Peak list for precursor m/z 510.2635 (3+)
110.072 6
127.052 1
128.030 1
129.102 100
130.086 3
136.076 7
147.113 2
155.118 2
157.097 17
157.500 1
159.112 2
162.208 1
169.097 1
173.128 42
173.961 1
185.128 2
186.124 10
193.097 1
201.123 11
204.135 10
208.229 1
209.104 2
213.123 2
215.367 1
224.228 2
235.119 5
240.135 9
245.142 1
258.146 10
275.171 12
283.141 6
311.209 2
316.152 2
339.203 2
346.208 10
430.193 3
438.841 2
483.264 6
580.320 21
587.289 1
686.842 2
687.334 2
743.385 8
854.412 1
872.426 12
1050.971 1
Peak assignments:
ion	m/z
y1	147.113
y2	204.135
y3	275.171
y4	346.208
y5	483.264
y6	580.320
y7	743.385
y8	872.426
y13^2	686.842
b2	157.097
b3	258.146
y1-NH3	130.086
y2-H2O	186.124
y8-H2O	854.412
b3-H2O	240.135
b4-H2O	339.203
a2	129.102
internal VT-CO	173.128
internal VT	201.123
internal HA	209.104
internal PH	235.119
internal TVD	316.152
internal DGKE	430.193
immonium H	110.072
immonium Y	136.076
Peptide: GVTVDGKEYPHAAGK [very strong]
Molecular formula: C67H105N19O22
Intensity explained: 89%
Cleavages seen: 10 of 14
Measured neutral mass: 1527.769 Da

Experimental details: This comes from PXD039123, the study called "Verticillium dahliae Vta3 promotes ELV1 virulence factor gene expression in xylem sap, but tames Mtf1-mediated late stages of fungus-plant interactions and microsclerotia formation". In terms of species, the sample is from Verticillium dahliae JR2. Sample details: strain: JR2; material: mycelium; medium: potato dextrose medium; time: 5 days growth; extract: GFP-Trap pull-down eluate. Peptides were generated by digestion with trypsin. Instrument | Q Exactive HF. Where isotope peaks gave a fragment's charge, it was converted to its singly charged m/z.